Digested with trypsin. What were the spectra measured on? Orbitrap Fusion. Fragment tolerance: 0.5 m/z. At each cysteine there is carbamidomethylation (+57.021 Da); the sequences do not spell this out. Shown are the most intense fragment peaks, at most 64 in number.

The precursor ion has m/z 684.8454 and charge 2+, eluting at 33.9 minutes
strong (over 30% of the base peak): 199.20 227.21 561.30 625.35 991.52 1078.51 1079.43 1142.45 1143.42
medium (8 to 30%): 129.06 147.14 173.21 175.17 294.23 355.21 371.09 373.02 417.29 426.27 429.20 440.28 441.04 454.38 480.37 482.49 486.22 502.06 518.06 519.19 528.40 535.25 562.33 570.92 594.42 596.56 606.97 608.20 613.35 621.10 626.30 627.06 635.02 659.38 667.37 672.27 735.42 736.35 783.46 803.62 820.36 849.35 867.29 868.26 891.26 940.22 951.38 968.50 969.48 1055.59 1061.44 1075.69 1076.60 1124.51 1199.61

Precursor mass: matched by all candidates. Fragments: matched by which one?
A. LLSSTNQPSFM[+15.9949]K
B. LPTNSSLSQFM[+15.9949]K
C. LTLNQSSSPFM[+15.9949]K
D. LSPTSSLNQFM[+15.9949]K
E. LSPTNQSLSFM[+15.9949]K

The answer is A, LLSSTNQPSFM[+15.9949]K. For the b and y ions, the match counts are 12 for A, 6 for B, 5 for C, 5 for D and 7 for E.

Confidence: 0.99
Labelled peaks: 129.06 -> y1-H2O | 147.14 -> y1 | 199.20 -> a2 | 227.21 -> b2 | 294.23 -> y2 | 528.40 -> y4 or y9++ | 625.35 -> y5 | 626.30 -> y5 iso1 | 735.42 -> y6-H2O | 968.50 -> y8 | 969.48 -> y8 iso1 | 1055.59 -> y9 | 1075.69 -> b10 | 1124.51 -> y10-H2O | 1142.45 -> y10 | 1143.42 -> y10 iso1